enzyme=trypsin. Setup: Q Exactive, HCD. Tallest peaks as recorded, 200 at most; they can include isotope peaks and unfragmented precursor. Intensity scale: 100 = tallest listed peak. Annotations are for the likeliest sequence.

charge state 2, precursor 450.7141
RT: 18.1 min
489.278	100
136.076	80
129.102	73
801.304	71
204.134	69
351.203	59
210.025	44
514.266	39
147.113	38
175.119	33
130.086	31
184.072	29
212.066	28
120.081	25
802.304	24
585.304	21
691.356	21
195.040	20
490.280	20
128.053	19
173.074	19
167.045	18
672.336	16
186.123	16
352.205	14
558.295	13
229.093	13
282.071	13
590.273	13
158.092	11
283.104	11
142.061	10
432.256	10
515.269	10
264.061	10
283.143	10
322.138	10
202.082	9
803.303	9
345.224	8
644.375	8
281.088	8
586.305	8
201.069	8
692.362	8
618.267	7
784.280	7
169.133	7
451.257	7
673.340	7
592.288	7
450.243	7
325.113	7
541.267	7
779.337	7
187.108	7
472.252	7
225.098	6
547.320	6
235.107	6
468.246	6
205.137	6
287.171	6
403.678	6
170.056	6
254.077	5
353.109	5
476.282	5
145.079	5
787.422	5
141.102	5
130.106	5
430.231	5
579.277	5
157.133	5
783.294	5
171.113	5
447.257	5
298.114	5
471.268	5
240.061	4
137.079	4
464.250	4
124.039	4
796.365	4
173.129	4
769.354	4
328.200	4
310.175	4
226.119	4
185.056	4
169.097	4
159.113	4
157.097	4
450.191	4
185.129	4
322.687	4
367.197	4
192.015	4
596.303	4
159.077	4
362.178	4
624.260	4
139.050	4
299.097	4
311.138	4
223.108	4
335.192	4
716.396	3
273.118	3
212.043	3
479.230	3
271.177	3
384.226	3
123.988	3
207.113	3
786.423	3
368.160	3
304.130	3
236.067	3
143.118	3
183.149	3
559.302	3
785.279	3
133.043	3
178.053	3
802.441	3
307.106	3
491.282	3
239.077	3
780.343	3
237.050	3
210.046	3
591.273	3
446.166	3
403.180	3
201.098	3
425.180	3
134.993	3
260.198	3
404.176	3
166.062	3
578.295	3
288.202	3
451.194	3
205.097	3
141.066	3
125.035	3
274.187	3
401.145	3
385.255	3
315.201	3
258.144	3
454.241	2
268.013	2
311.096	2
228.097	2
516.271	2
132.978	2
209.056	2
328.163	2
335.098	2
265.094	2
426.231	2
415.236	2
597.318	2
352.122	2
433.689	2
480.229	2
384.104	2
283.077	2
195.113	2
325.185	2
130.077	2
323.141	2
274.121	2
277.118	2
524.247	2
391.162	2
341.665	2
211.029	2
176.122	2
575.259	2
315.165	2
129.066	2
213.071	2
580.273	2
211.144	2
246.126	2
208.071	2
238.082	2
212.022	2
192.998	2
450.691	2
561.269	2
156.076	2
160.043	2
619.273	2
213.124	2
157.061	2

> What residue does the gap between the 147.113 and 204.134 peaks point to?
Here the gap is 57.021, a match for glycine (G) with its residue mass of 57.021.

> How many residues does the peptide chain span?
8 residues long.

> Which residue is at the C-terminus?
K (lysine).

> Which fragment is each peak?
136.076 → immonium Y
129.102 → y1-H2O
204.134 → y2
351.203 → y3
514.266 → y4
147.113 → y1
130.086 → y1-NH3
212.066 → b2-NH3
120.081 → immonium F
585.304 → y5
672.336 → y6
186.123 → y2-H2O
352.205 → y3 M+1
229.093 → b2
515.269 → y4 M+1
322.138 → internal SAY
586.305 → y5 M+1
673.340 → y6 M+1
187.108 → y2-NH3
205.137 → y2 M+1
130.106 → y1-H2O M+1
298.114 → b3-H2O
137.079 → immonium Y M+1
769.354 → y7-NH3
299.097 → b3-NH3
273.118 → internal NSA
368.160 → internal YFG
304.130 → internal SAY-H2O
201.098 → a2
516.271 → y4 M+2
323.141 → internal SAY M+1
213.071 → b2-NH3 M+1

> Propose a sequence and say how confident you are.
- NNSAYFGK, probability 99%
Likely co-fragmented peptide: VGTPAVTTR/2 at m/z 451.26, with b2 157.097, y1 175.119, b3 258.144, y4 476.282, y5 547.320, y6 644.375, y8 802.441